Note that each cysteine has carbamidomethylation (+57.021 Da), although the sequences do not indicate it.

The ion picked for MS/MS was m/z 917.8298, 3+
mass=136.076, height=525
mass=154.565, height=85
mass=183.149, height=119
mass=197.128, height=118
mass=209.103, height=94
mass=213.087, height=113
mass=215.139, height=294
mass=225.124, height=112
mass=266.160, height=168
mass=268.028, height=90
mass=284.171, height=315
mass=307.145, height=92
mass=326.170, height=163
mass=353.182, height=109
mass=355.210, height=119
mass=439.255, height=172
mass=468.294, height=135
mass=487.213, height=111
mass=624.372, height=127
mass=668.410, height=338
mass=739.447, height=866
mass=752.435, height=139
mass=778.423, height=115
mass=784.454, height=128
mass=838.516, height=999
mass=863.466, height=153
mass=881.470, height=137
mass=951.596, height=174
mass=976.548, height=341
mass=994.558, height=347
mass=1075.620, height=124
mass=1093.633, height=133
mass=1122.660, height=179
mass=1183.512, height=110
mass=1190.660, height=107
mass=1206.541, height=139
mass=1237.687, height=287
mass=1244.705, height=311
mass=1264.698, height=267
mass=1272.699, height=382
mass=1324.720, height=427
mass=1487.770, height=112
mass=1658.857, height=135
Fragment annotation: 136.08 (immonium Y), 209.10 (int(AH)), 213.09 (int(PD)), 215.14 (a2+), 225.12 (b2-H2O+), 266.16 (y2-H2O+), 284.17 (y2+), 326.17 (int(PDL)), 353.18 (b3-H2O+), 355.21 (y3+), 439.26 (int(PDLI)), 468.29 (y4+), 668.41 (y6+), 739.45 (y7+), 838.52 (y8+), 863.47 (b8-H2O+), 881.47 (b8+), 951.60 (y9+), 976.55 (b9-H2O+), 994.56 (b9+), 1075.62 (b10-H2O+), 1093.63 (b10+), 1122.66 (y11+), 1237.69 (y12+), 1264.70 (b12+), 1324.72 (y13+), 1487.77 (y14+), 1658.86 (y16+)
Match: ELQGKPDLIVGNYSDGNIVASLLAHK
Confidence in the match: 99%
Molecular formula: C122H199N33O39
Calculated mass: 2750.4603 Da
Error: +2.6 ppm
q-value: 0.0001
From protein: Sucrose synthase (KK1_004072, A0A151SSH8)
Position in protein: 401-426
Protein's organism: Cajanus cajan
Observed mass: 2750.468 Da

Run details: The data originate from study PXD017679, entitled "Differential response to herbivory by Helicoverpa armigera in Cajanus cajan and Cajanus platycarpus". Organism of origin: Cajanus cajan. The sample: material: leaf. The proteins had been digested by trypsin. Run on Q Exactive HF.